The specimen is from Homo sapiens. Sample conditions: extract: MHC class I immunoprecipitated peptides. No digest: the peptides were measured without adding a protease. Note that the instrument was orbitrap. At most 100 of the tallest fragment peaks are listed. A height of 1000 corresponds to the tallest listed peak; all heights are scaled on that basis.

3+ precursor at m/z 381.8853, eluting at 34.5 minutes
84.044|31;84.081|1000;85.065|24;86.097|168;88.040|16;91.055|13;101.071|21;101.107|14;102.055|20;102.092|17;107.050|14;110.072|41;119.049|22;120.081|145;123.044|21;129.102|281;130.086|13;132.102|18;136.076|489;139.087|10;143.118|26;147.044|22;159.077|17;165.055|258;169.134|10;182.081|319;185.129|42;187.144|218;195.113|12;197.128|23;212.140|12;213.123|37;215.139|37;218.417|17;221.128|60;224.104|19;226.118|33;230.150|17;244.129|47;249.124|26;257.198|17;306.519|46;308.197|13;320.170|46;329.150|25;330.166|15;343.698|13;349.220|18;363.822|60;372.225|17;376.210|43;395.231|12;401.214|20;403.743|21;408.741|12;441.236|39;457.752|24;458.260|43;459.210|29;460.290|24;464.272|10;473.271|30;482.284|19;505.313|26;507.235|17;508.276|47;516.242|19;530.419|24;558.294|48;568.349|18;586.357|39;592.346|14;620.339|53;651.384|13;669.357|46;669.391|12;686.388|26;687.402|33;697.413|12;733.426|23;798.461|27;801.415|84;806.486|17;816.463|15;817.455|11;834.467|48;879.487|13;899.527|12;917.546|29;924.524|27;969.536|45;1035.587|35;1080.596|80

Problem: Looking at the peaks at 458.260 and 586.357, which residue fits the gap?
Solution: A gap of 128.097 fits lysine (K), residue mass 128.095.

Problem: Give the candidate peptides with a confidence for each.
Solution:
* KTIDKKTFY | high, 99%

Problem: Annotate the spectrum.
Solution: 84.081: imm(K-NH3), 136.076: imm(Y), 182.081: y1, 86.097: imm(L/I), 120.081: imm(F), 801.415: y6, 558.294: y4, 508.276: y8++, 669.357: y5-NH3, 458.260: b4, 376.210: p-NH3+++, 441.236: b4-NH3, 586.357: b5, 213.123: b2-NH3, 473.271: b8-NH3++, 686.388: y5, 505.313: int KKTF, 329.150: y2, 457.752: y7++, 401.214: y6++, 568.349: b5-H2O, 349.220: b6-NH3++, 230.150: b2, 372.225: int DKK, 88.040: imm(D), 330.166: int TID, 101.107: a1, 343.698: y5++, 212.140: b2-H2O

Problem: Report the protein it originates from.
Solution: Transcription initiation factor TFIID subunit 7 (TAF7, Q15545), residues 78 to 86.